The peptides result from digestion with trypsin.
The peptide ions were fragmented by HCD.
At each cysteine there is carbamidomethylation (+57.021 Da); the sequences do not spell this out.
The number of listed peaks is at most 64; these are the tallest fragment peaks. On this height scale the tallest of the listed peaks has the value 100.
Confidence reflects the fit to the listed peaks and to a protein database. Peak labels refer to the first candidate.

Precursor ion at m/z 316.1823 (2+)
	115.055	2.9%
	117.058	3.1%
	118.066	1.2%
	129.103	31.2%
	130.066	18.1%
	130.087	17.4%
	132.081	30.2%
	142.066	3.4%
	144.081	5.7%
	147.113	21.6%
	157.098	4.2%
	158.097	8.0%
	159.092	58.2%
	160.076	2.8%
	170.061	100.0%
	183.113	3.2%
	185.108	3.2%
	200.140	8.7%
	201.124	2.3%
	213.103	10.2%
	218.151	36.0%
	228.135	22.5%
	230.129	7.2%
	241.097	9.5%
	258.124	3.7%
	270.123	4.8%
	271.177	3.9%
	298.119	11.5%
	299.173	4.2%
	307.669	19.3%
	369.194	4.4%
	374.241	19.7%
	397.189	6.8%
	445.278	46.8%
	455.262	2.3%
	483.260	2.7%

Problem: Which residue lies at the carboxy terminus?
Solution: Lysine, i.e. K.

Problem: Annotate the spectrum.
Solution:
y1 147.113
y2 218.151
y4 374.241
y5 445.278
b2 258.124
y1-18 129.103
y1-17 130.087
y2-18 200.140
y2-17 201.124
a2 230.129
prec-17^2 307.669
GV internal 157.098
AGV internal 228.135
AGVA internal 299.173
Imm-W 159.092

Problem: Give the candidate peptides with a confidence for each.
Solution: WAGVAK
Reliability: very likely

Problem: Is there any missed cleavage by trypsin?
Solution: Zero missed sites.

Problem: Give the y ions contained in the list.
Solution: y1, y2, y4 and y5.